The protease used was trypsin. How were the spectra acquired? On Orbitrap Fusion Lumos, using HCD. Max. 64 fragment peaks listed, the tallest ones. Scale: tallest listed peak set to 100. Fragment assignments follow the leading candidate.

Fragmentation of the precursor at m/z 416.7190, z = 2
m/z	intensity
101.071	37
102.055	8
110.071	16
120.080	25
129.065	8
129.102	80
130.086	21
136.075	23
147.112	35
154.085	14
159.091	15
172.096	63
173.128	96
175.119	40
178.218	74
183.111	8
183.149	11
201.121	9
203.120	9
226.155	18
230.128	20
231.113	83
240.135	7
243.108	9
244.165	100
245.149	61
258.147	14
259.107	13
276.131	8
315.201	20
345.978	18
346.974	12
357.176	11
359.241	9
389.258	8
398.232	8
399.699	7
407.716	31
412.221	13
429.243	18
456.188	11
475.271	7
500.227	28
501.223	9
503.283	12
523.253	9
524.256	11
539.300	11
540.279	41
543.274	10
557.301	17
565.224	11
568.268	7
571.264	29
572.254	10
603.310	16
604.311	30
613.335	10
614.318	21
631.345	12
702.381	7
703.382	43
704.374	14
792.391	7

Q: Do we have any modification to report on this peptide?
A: No, there is none to report.

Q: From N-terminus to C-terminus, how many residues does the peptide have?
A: A total of 7 residues.

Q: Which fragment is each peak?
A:
- 147.112: y1 +K
- 244.165: y2 +P
- 315.201: y3 +A
- 429.243: y4 +N
- 557.301: y5 +Q
- 704.374: y6 +F
- 276.131: b2 +QF
- 129.102: y1-H2O
- 130.086: y1-NH3
- 226.155: y2-H2O
- 412.221: y4-NH3
- 540.279: y5-NH3
- 259.107: b2-NH3
- 500.227: b4-H2O
- 571.264: b5-H2O
- 101.071: a1
- 407.716: precursor-H2O++
- 120.080: imm. F

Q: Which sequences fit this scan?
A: QFQNAPK
Probability correct: 99%
Also possible: nothing close

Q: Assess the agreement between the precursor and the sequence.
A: Calculation gives m/z 416.7192, hence an error of -0.5 ppm.

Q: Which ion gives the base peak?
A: Assignment for m/z 244.165: y2, i.e. the last 2 residues (PK), charge 1+.

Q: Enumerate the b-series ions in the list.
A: b2.

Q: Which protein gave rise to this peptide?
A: Copine-3 (CPNE3, O75131), residues 494 to 500.